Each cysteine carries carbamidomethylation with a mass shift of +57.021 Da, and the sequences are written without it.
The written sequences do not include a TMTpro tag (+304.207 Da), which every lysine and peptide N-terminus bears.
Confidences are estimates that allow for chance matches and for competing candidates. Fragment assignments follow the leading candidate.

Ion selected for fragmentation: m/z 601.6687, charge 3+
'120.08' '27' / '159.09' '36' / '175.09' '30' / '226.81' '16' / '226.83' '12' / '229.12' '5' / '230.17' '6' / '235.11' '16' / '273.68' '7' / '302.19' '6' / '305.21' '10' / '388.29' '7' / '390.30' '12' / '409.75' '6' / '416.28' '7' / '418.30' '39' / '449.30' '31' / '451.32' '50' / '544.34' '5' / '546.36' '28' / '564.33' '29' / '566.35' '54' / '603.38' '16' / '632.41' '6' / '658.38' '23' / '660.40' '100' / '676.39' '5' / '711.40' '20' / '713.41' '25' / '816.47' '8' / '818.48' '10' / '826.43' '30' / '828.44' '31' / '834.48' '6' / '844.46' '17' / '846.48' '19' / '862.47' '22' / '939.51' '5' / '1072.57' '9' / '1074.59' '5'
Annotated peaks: y(1) (451.32), y(2) (566.35), y(3) (713.41), y(4) (828.44), b(1) (418.30), b(2) (546.36), b(3) (603.38), b(4) (660.40), b(5) (862.47), b(5)-H2O (844.46), b(7)-H2O (1072.57), a(1) (390.30), a(4) (632.41), a(5) (834.48), int. LD (229.12), immonium F (120.08), immonium W (159.09), tag ion (305.21)
Best hit: IQGGW[Oxidation]LDFDK (confidence 0.70)

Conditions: Digest: trypsin. Mass spectrometer used: Orbitrap Fusion Lumos.